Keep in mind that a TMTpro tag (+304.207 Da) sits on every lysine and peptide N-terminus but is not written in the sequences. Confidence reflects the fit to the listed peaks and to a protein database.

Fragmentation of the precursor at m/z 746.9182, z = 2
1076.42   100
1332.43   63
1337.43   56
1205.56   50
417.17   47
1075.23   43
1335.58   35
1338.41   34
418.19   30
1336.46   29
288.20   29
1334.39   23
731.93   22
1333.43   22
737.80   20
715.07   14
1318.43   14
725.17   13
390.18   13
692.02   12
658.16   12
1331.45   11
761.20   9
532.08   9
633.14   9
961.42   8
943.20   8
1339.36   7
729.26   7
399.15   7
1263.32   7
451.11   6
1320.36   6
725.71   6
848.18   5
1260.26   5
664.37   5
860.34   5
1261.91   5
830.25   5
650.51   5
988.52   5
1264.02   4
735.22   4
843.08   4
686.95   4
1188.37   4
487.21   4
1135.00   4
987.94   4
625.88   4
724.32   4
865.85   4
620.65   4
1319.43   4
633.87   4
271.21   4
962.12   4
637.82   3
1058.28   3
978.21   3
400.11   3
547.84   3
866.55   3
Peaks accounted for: 288.20 y2, 390.18 a1, 399.15 y3-H2O, 417.17 y3, 487.21 b2-H2O, 532.08 y4, 633.14 b3, 715.07 y6-NH3, 731.93 y6, 737.80 p-H2O++, 761.20 b4, 830.25 b5-H2O, 848.18 b5, 860.34 y7, 961.42 b6, 988.52 y8, 1075.23 y9, 1076.42 b7, 1188.37 b8-NH3, 1205.56 b8, 1318.43 b9, 1319.43 b9 13C
Likeliest peptide: LSQQSIDELR [99%]
Matched intensity: 47% | Neutral mass: 1491.822 Da | Residues the ladder does not order: none

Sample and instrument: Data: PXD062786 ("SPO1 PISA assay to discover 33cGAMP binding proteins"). This one is from Bacillus phage SPO1. Sample details: material: phage-infected cell lysate; extract: soluble protein after heat treatment (PISA); multiplexed conditions: buffer control, 3′3′-cGAMP 200 µM, 3′3′-cGG 200 µM; heat gradient 48–58 °C. For digestion, trypsin was used. Fragmentation was carried out by CID, with Orbitrap Eclipse as the instrument. Fragment tolerance: 0.5 m/z.